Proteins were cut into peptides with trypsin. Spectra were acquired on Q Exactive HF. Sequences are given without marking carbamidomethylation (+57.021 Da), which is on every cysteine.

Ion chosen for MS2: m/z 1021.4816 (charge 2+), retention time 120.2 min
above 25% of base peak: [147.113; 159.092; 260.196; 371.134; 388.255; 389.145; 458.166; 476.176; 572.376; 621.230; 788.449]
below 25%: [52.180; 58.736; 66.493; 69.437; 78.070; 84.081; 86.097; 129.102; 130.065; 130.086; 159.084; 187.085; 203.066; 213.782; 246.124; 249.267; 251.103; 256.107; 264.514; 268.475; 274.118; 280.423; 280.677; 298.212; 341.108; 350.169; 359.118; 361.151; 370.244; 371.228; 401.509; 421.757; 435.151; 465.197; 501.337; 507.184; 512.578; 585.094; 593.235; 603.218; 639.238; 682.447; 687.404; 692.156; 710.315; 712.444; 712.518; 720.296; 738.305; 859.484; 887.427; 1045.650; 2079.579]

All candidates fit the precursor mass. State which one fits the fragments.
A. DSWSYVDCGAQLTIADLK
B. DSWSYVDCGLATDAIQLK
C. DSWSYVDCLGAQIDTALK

B

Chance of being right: 99%
Labelled peaks: 147.113 [y1], 260.196 [y2], 388.255 [y3], 501.337 [y4], 572.376 [y5], 687.404 [y6], 788.449 [y7], 859.484 [y8], 203.066 [b2], 389.145 [b3], 476.176 [b4], 639.238 [b5], 738.305 [b6], 129.102 [y1-H2O], 130.086 [y1-NH3], 370.244 [y3-H2O], 371.228 [y3-NH3], 371.134 [b3-H2O], 458.166 [b4-H2O], 621.230 [b5-H2O], 720.296 [b6-H2O], 361.151 [a3], 710.315 [a6], 246.124 [internal SW-CO], 251.103 [internal SY], 256.107 [internal SW-H2O], 274.118 [internal SW], 350.169 [internal SYV], 465.197 [internal SYVD], 84.081 [immonium K-NH3], 86.097 [immonium L/I], 159.092 [immonium W]